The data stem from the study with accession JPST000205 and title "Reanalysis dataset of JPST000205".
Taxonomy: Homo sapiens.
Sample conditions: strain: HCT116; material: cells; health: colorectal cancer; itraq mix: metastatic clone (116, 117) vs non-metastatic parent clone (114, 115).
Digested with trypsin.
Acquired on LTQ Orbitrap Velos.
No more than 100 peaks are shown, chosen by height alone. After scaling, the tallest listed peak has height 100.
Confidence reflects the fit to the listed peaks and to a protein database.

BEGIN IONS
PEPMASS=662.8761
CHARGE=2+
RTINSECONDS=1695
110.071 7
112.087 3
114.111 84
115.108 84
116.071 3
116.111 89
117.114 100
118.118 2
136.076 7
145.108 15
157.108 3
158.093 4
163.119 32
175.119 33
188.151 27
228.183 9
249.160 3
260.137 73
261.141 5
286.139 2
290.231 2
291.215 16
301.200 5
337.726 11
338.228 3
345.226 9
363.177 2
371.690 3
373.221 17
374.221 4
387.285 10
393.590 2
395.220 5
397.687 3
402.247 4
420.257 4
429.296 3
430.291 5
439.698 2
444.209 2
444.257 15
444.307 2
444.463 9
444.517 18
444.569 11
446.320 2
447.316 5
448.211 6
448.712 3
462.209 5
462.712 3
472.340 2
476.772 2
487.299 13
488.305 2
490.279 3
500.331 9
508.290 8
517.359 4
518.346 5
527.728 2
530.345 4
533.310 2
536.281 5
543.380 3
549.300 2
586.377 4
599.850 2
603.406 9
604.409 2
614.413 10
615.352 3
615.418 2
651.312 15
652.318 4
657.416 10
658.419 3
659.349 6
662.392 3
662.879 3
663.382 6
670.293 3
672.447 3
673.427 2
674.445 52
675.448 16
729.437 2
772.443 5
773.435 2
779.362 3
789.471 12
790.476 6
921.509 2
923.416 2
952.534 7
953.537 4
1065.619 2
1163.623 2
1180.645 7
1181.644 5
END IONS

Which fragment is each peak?
immonium R-NH3 112.087
reporter 114.111
reporter 115.108
reporter 116.111
reporter 117.114
reporter 13C 118.118
immonium Y 136.076
cleaved tag 145.108
y1-H2O+ 157.108
y1-NH3+ 158.093
y1+ 175.119
b1+ 260.137
b1+ 13C 261.141
y5++ 337.726
y5++ 13C 338.228
a2+ 345.226
b2+ 373.221
b2+ 13C 374.221
internal GVK[iTRAQ4plex] 429.296
y2-NH3+ 430.291
y2+ 447.316
y7++ 476.772
internal AGVK[iTRAQ4plex] 500.331
a3+ 508.290
y8++ 533.310
b3+ 536.281
y4-NH3+ 586.377
y4+ 603.406
y4+ 13C 604.409
b4+ 651.312
b4+ 13C 652.318
y5-NH3+ 657.416
y5-NH3+ 13C 658.419
prec++ 662.879
y5+ 674.445
y5+ 13C 675.448
y6-NH3+ 772.443
y6-NH3+ 13C 773.435
y6+ 789.471
y6+ 13C 790.476
y7+ 952.534
y7+ 13C 953.537
y8+ 1065.619

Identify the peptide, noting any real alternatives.
[iTRAQ4plex]-DLYDAGVK[iTRAQ4plex]R (confidence 99%)

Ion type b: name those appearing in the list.
b1, b2, b3 and b4.

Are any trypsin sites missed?
1, after K8.

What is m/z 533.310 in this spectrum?
m/z 533.310 corresponds to y8++, i.e. the last 8 residues (LYDAGVKR), charge 2+.